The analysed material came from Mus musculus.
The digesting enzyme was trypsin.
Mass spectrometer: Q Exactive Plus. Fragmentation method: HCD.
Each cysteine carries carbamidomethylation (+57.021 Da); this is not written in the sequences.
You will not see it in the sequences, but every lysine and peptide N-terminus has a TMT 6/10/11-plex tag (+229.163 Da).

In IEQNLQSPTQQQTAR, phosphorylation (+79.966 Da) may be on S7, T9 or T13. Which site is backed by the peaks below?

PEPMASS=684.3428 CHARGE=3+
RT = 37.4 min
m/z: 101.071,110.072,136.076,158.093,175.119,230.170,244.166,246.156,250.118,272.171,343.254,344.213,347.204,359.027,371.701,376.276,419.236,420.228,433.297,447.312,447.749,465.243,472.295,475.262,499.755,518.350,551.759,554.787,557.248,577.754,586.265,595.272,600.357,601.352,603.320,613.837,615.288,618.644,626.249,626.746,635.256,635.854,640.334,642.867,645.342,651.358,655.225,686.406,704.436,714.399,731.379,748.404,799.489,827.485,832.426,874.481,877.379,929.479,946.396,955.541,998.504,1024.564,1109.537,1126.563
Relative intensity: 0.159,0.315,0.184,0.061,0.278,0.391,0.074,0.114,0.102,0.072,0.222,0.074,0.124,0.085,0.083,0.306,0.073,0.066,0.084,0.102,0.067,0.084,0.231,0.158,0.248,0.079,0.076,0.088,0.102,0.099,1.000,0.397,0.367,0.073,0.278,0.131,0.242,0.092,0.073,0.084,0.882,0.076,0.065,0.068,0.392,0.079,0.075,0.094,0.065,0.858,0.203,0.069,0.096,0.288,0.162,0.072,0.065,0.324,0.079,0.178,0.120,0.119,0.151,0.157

It sits on S7: IEQNLQS(ph)PTQQQTAR. y8²⁺ at 465.243, y7 at 832.426 and y8 at 929.479 can be matched with the modification on S7, but not with it on T9. y5 at 603.320, y6 at 731.379 and y8 at 929.479 can be explained by S7 but not by T13.

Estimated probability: 99%
Annotated peaks:
  714.399 b4
  230.170 whole tag
  600.357 b3
  929.479 y8
  827.485 b5
  175.119 y1
  603.320 y5
  499.755 y9-H3PO4²⁺
  472.295 b2
  343.254 b1
  731.379 y6
  955.541 b6
  832.426 y7
  101.071 imm. Q
  475.262 y4
  1126.563 y10-H3PO4
  347.204 y3
  998.504 y9-H3PO4
  1024.564 b7-H3PO4
  246.156 y2
  799.489 a5
  686.406 a4
  465.243 y8²⁺
  158.093 y1-NH3